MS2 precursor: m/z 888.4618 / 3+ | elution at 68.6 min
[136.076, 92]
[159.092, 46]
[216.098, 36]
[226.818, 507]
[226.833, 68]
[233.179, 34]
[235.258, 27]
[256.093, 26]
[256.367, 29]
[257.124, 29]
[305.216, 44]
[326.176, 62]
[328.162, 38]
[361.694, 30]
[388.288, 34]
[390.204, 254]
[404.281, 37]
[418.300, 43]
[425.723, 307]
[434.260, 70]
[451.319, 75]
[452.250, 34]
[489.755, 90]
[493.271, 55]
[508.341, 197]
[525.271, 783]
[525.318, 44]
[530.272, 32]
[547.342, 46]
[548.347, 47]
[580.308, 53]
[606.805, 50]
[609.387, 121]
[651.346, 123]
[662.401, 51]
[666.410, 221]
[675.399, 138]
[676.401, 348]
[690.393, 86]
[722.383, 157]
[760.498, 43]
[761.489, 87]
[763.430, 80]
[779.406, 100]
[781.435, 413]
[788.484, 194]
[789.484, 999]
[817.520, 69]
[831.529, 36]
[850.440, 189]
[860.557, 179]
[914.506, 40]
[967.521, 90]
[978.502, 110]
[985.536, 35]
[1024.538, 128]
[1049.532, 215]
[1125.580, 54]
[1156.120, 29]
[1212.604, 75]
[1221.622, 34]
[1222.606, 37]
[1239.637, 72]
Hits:
1) (+304.21)-M(+15.99)QAAGAQAYLVNTGWN(+0.98)GTGK(+304.21) (0.99)
Modified residues: a TMTpro tag on the N-terminus, oxidation on M1, deamidation on N16 and a TMTpro tag on K20 | Matched intensity: 37% | Cleavages seen: 18 of 19 | Residues the ladder does not order: L10-V11
Annotated peaks: {"781.435": "y(5)", "666.410": "y(4)", "1049.532": "b(8)", "508.341": "y(2)", "850.440": "b(6)", "722.383": "b(4)", "1024.538": "y(7)", "651.346": "b(3)", "609.387": "y(3)", "978.502": "b(7)", "779.406": "b(5)", "136.076": "imm(Y)", "967.521": "y(6)", "763.430": "y(5)-H2O", "451.319": "y(1)", "1212.604": "b(9)", "1239.637": "y(9)", "1125.580": "y(8)", "580.308": "b(2)", "159.092": "imm(W)", "305.216": "cleaved tag", "914.506": "b(7)-CH4SO", "328.162": "internal QAAG", "1222.606": "y(9)-NH3", "216.098": "internal GTG", "985.536": "b(8)-CH4SO", "1221.622": "y(9)-H2O", "452.250": "b(1)", "257.124": "internal GAQ"}

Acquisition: Digestion: trypsin. The mass spectrometer was Orbitrap Fusion Lumos.